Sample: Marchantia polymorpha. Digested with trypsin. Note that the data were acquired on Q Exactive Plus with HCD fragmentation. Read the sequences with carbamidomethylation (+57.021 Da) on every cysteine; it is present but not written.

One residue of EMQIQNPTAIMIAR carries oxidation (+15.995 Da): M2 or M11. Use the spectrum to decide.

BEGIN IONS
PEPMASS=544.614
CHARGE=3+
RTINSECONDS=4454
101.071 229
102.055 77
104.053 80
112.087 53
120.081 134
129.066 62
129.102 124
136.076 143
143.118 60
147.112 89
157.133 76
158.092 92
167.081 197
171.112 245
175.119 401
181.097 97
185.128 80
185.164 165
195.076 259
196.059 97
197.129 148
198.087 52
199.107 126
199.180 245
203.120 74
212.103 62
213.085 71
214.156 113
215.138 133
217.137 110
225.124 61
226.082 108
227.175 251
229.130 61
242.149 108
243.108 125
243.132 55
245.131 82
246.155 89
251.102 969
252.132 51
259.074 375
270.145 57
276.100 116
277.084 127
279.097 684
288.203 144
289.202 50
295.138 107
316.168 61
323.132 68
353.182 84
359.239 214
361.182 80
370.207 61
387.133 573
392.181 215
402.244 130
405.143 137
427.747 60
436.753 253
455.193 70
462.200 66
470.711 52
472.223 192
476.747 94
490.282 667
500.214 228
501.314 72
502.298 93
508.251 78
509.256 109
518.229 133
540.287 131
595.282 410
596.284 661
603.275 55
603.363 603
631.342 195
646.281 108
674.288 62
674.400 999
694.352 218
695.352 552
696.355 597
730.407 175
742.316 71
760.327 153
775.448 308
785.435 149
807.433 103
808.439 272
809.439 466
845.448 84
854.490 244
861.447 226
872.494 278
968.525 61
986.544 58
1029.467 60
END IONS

The site turns out to be M2: EM(+15.99)QIQNPTAIMIAR. The site that agrees with y(4) at 490.282, y(5) at 603.363 and y(6) at 674.400 is M2 and not M11.

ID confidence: 99%
Peak identities: 175.119: y(1), 246.155: y(2), 359.239: y(3), 490.282: y(4), 603.363: y(5), 674.400: y(6), 775.448: y(7), 872.494: y(8), 436.753: y(8)^2, 986.544: y(9), 277.084: b(2), 405.143: b(3), 518.229: b(4), 646.281: b(5), 760.327: b(6), 1029.467: b(9), 158.092: y(1)-NH3, 229.130: y(2)-NH3, 854.490: y(8)-H2O, 427.747: y(8)-H2O^2, 968.525: y(9)-H2O, 213.085: b(2)-CH4SO, 259.074: b(2)-H2O, 387.133: b(3)-H2O, 500.214: b(4)-H2O, 742.316: b(6)-H2O, 102.055: a(1), 252.132: int(PTA-H2O), 270.145: int(PTA), 316.168: int(AIM), 370.207: int(QIQ), 101.071: Q immonium, 104.053: M immonium, 112.087: R-NH3 immonium